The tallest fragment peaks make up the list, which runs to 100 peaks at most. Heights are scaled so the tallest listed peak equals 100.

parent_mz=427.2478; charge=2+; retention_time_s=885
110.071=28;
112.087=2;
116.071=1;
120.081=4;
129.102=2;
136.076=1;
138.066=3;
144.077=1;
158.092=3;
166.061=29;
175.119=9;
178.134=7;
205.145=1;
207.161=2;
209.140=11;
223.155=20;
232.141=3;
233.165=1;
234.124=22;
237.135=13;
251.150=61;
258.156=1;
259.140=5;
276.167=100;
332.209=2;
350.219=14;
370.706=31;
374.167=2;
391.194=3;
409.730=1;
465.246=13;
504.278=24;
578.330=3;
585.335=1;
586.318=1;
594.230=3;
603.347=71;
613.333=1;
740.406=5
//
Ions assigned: 175.119 is y1 +R, 276.167 is y2 +T, 391.194 is y3 +D, 504.278 is y4 +L, 603.347 is y5 +V, 740.406 is y6 +H, 370.706 is y6^2, 251.150 is b2 +LH, 350.219 is b3 +V, 578.330 is b5 +LD, 158.092 is y1-NH3, 258.156 is y2-H2O, 259.140 is y2-NH3, 374.167 is y3-NH3, 585.335 is y5-H2O, 586.318 is y5-NH3, 332.209 is b3-H2O, 223.155 is a2, 209.140 is int. HV-CO, 237.135 is int. HV, 465.246 is int. HVLD, 110.071 is imm. H, 112.087 is imm. R-NH3
Putative IDs:
1) LHVLDTR (99%)
Elemental formula: C37H64N12O11
Calculated monoisotopic mass: 852.4818 Da
Precursor error: -0.8 ppm
Intensity explained: 84%
Protein match: C-type lectin domain family 11 member A (Clec11a, O88200)
Residues: 134-140
Taxon: Mus musculus
Precursor neutral mass: 852.481 Da

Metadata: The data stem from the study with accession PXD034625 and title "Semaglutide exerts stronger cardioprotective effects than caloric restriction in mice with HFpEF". The biological source of the sample is Mus musculus. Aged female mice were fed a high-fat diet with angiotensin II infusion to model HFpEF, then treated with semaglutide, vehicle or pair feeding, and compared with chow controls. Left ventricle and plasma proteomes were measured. The sample: material: blood plasma. Proteins were proteolysed with trypsin. These are HCD spectra.